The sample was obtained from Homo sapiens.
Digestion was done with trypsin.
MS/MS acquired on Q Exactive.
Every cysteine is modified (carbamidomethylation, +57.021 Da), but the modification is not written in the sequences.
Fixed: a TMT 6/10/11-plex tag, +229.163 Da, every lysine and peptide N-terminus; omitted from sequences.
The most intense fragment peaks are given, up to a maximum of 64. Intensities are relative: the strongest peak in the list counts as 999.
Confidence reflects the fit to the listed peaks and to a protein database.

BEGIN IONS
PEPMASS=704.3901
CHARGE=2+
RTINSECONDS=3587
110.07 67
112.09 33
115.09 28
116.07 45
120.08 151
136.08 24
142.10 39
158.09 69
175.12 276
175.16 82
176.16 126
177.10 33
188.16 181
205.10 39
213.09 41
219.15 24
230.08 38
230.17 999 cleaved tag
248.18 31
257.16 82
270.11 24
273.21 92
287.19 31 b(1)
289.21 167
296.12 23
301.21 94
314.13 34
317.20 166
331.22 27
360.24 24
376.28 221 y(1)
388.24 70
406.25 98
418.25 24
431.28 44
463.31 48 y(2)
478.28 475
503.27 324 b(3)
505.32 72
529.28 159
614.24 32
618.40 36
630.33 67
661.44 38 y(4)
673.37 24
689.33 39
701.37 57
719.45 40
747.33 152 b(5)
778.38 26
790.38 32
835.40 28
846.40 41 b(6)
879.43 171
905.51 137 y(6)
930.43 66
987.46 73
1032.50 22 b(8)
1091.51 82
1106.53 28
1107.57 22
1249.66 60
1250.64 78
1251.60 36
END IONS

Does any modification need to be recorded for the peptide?
No, there is none to report.

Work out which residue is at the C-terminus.
Lysine, written K.

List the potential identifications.
GSEEDVVSK (prob. 99%)

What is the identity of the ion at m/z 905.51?
m/z 905.51 is y(6): the last 6 residues (EDVVSK), charge 1+.

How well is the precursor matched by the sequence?
Since the calculated m/z is 704.3902, the error works out to -0.2 ppm.

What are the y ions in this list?
y1, y2, y4 and y6.